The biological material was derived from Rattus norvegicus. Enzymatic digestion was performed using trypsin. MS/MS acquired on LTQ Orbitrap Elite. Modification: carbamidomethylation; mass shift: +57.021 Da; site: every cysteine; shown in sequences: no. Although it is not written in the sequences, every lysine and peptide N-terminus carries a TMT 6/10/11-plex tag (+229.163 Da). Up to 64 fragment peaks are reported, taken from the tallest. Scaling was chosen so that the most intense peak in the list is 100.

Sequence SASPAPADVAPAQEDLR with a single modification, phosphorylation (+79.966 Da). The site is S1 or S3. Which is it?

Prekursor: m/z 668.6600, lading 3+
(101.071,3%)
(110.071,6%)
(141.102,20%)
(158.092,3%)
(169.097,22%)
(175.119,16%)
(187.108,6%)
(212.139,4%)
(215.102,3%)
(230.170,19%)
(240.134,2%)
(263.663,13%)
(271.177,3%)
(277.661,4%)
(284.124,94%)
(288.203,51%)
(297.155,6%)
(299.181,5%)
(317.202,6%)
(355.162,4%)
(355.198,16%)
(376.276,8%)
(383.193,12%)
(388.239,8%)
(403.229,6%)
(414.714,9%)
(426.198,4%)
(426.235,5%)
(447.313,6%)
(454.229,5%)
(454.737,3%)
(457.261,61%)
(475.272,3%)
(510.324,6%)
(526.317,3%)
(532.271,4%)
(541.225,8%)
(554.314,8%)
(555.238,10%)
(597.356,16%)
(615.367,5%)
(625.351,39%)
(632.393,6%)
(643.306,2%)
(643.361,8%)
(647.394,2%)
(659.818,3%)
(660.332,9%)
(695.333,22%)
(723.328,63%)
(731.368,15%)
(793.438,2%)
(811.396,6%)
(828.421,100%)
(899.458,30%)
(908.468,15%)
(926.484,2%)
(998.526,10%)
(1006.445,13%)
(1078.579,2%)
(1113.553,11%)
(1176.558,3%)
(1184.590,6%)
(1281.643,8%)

The site is S3, and the peptide is written SAS(ph)PAPADVAPAQEDLR. Agreement with b1 at 317.202 and b2 at 388.239 is found for S3 but not for S1.

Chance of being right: 99%
Matched peaks: y1 175.119, y2 288.203, y3 403.229, y4 532.271, y5 660.332, y6 731.368, y7 828.421, y7(2+) 414.714, y8 899.458, y9 998.526, y10 1113.553, y11 1184.590, y12 1281.643, b1 317.202, b2 388.239, b3 555.238, b5 723.328, b8 1006.445, b10 1176.558, y1-NH3 158.092, y2-NH3 271.177, y5-NH3 643.306, y7-NH3 811.396, b3-H3PO4 457.261, b4-H3PO4 554.314, b5-H3PO4 625.351, b7-H3PO4 793.438, b8-H3PO4 908.468, b10-H3PO4 1078.579, a5 695.333, int PA-CO 141.102, int PA 169.097, int DV-CO 187.108, int DV 215.102, int APA 240.134, int PAD 284.124, int PAQ 297.155, int APAD 355.162, int PADV 383.193, int PAQE 426.198, int PADVA 454.229, int PAQED 541.225, immonium Q 101.071, intact tag 230.170